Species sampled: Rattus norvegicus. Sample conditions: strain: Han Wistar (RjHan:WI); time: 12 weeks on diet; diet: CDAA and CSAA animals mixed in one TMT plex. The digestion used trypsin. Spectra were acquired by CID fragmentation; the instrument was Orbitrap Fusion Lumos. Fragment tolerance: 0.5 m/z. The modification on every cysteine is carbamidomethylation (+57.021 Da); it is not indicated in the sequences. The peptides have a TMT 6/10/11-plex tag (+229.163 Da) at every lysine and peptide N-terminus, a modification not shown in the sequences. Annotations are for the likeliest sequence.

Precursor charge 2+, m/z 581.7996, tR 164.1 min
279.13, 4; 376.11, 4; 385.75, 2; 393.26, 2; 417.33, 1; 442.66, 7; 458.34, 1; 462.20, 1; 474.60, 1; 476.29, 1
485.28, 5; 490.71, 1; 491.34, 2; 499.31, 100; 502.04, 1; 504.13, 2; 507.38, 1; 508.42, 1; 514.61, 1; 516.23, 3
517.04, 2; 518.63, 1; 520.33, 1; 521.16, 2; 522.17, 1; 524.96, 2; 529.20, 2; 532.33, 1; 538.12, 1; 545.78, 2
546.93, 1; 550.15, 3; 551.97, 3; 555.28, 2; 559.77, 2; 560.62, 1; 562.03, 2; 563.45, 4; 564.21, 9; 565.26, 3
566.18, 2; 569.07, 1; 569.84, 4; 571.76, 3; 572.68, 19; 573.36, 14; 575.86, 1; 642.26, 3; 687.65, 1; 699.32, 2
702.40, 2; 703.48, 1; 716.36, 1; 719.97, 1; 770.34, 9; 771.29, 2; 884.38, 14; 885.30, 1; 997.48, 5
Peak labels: 279.13 (y2 +LF) | 642.26 (b4) | 770.34 (b6 +GA) | 884.38 (b7 +N) | 997.48 (b8 +L) | 376.11 (y3-NH3) | 504.13 (y5-NH3) | 485.28 (a3) | 572.68 (p-H2O²⁺) | 771.29 (b6+i) | 885.30 (b7+i)
Best candidate: EGPEGANLF
ID confidence: 0.99
Alternative assignments: none close
Mods: only the fixed ones | Chemical formula: C49[13C]4H80N11[15N]O17 | Precursor error: -1.9 ppm | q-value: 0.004 | Specificity: one end was not made by the enzyme